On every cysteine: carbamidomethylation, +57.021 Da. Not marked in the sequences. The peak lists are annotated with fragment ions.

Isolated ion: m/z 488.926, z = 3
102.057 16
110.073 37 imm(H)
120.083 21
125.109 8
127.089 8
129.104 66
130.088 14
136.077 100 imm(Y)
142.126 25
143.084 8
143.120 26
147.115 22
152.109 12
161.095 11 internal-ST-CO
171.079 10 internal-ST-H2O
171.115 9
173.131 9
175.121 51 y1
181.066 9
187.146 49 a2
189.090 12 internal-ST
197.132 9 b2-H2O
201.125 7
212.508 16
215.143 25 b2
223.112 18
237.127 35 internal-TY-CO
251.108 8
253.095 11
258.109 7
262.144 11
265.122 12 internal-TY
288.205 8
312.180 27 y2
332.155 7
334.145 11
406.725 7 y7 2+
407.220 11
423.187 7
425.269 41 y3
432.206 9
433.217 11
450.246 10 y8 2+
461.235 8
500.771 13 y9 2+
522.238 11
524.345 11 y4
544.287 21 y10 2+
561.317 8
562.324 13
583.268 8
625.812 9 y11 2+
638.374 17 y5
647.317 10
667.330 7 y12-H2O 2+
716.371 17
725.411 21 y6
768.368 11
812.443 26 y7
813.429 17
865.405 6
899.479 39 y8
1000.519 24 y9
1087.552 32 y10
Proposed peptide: LTYSTSSSNVIHR, probability 99%
Formula: C62H101N19O22; Theoretical neutral mass: 1463.7369 Da; Explained intensity: 57%; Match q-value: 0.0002; Precursor neutral mass: 1463.756 Da; Cleavage: one end was not made by the enzyme

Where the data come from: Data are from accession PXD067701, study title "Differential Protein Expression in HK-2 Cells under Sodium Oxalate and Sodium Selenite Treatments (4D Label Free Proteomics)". Organism(s): Homo sapiens. Experimental condition: strain: HK-2; material: cells; treatment: sodium oxalate. The sample was digested using trypsin. Instrument: Q Exactive; fragmentation: HCD.